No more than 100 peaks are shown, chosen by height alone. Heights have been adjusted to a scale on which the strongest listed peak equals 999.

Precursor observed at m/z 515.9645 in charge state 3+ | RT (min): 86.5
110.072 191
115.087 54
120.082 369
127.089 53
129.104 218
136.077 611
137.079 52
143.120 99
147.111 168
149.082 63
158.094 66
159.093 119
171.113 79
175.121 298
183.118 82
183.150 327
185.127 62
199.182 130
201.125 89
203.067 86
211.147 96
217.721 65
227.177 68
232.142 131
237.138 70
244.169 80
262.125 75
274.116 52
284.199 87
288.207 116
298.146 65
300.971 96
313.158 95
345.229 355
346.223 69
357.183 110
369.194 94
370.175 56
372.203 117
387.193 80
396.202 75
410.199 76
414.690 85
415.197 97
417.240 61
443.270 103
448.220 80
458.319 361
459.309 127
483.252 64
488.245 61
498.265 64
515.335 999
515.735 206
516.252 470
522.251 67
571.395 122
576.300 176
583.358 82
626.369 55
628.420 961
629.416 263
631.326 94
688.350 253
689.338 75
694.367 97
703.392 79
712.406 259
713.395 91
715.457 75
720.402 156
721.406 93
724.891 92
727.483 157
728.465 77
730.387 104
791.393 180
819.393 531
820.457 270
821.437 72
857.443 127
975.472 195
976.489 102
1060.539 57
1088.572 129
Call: YRVPDGMVGLIIGR
Match probability: 99%
Mods: none
Theoretical neutral mass: 1544.8497 Da
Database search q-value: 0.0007
Species: Homo sapiens
Ions assigned: y1 at 175.121, y2 at 232.142, y3 at 345.229, y4 at 458.319, y5 at 571.395, y6 at 628.420, y7 at 727.483, b5 at 631.326, b6 at 688.350, b7 at 819.393, b7++ at 410.199, b9 at 975.472, b9++ at 488.245, b10 at 1088.572, y1-NH3 at 158.094, a7 at 791.393, internal-GLI at 284.199, imm Y at 136.077, imm Y iso1 at 137.079

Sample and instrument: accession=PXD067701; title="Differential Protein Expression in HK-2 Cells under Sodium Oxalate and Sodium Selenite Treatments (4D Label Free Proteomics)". Sample organism: Homo sapiens. Cleaved with trypsin. Instrument and fragmentation method: Q Exactive, HCD.